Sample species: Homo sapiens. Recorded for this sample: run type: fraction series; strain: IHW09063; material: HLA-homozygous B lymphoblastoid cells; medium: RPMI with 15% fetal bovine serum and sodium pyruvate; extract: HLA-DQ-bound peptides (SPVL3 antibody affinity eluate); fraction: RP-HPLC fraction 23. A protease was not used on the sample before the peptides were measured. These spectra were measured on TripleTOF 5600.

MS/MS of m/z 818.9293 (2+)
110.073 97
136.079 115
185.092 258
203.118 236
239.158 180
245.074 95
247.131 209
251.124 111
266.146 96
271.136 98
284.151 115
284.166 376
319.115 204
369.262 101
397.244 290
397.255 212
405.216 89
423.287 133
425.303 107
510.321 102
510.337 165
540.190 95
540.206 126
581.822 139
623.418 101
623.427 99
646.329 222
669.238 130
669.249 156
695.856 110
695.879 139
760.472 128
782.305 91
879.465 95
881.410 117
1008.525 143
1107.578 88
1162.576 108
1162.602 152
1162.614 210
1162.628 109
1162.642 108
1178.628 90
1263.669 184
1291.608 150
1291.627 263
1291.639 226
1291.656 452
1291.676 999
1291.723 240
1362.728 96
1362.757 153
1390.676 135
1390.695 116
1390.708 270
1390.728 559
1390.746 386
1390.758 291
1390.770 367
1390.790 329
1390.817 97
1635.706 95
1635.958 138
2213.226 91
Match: SPVLIIHGTEDEVID (almost certain, 99%)
Explained intensity: 31%
Bond coverage: 9 of 14
Neutral mass: 1635.844 Da
Peak labels: 247.131 y2; 185.092 b2; 284.166 b3; 397.244 b4; 510.321 b5; 623.418 b6; 760.472 b7; 1162.614 b11; 581.822 b11(2+); 1291.656 b12; 646.329 b12(2+); 1390.728 b13; 695.856 b13(2+); 266.146 b3-18; 1263.669 a12; 1362.728 a13; 110.073 immonium H